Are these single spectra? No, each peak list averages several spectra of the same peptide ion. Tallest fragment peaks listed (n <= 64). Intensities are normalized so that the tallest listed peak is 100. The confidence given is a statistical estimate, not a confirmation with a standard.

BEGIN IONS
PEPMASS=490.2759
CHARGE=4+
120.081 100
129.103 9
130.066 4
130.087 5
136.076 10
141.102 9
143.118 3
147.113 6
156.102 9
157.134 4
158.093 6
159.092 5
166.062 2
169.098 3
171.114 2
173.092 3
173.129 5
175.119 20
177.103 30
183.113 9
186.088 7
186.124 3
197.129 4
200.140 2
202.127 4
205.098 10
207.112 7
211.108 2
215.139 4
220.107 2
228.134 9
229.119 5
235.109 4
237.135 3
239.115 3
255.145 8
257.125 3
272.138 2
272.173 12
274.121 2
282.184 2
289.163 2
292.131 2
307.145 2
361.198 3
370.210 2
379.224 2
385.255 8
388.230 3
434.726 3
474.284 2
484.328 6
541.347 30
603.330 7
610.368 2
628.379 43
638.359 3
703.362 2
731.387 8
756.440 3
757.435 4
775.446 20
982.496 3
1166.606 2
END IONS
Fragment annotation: a2 (158.093); y1 (175.119); b2 (186.088); b3-H2O (239.115); b3 (257.125); y2-NH3 (272.138); y2 (289.163); b4 (370.210); y3 (388.230); y12++ (638.359); y7 (756.440)
Plausible peptides: {"NAALLAEVPHSVPAVTVNR": "90%"}
Modifications: none
Calculated monoisotopic mass: 1957.0745 Da
Share of listed intensity explained: 11%
Bonds covered: 8 of 18
Protein match: 3-ketoacyl-CoA thiolase FadA (fadA, P21151)
Protein positions: 71-89
Taxon: Escherichia coli
Residues the ladder does not order: N1-A2, L5-E7, V8-V12, P13-T16

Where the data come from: The biological material was derived from Escherichia coli. Which fragmentation method? HCD.